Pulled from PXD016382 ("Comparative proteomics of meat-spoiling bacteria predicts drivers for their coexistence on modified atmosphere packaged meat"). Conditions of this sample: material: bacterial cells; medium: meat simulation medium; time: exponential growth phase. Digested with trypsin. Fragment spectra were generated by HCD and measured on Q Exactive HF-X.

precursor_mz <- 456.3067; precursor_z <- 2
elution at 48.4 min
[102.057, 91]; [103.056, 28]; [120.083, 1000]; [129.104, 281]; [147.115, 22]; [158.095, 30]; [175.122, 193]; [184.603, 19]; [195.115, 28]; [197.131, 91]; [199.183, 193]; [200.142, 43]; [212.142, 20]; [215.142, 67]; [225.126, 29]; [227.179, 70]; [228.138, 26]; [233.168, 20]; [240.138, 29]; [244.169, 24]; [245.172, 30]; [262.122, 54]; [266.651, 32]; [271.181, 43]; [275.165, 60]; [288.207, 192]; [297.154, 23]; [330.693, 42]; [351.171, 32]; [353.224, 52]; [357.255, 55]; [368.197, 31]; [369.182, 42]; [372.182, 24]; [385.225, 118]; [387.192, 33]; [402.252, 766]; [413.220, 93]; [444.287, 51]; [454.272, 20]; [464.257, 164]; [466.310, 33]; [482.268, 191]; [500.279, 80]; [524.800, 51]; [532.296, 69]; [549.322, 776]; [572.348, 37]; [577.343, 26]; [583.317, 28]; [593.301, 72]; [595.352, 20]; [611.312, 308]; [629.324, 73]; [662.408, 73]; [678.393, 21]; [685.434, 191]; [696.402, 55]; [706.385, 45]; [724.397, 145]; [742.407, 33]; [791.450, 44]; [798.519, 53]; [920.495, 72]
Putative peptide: LLLQSPLK
Assignment confidence: strong, 90%
PTMs: none; Chemical formula: C43H78N10O11; Theoretical neutral mass: 910.5852 Da; Share of listed intensity explained: 14%; Protein: RNA helicase transcriptional accessory protein (tex, A0A1D2LP95); Location: 309-316; Order not fixed by the main ion series: P6-L7
Fragment assignments:
129.104: y1-H2O
147.115: y1
199.183: a2
227.179: b2
357.255: y3
444.287: y4
572.348: y5
685.434: y6
798.519: y7